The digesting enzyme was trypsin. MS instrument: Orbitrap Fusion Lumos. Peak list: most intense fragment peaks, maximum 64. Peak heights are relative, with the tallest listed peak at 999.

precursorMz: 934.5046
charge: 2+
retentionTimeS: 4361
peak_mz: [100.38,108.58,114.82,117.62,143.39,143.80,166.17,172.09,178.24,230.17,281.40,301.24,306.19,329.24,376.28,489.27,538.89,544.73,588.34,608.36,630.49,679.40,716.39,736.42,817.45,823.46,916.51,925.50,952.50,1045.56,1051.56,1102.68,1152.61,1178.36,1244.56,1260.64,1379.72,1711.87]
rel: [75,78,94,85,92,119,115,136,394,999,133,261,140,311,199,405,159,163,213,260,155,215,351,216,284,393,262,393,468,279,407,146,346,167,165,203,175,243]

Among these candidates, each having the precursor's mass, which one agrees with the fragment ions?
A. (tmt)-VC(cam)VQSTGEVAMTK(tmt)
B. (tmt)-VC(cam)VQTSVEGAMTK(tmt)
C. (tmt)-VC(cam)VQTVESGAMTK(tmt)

(tmt)-VC(cam)VQTVESGAMTK(tmt) (C).

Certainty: near certain, 99%
Fragment ions:
230.17: tag ion
301.24: a1
329.24: b1
376.28: y1
489.27: b2
588.34: b3
608.36: y3
679.40: y4
716.39: b4
736.42: y5
817.45: b5
823.46: y6
916.51: b6
925.50: precursor-H2O++
952.50: y7
1045.56: b7
1051.56: y8
1152.61: y9
1260.64: b10
1379.72: y11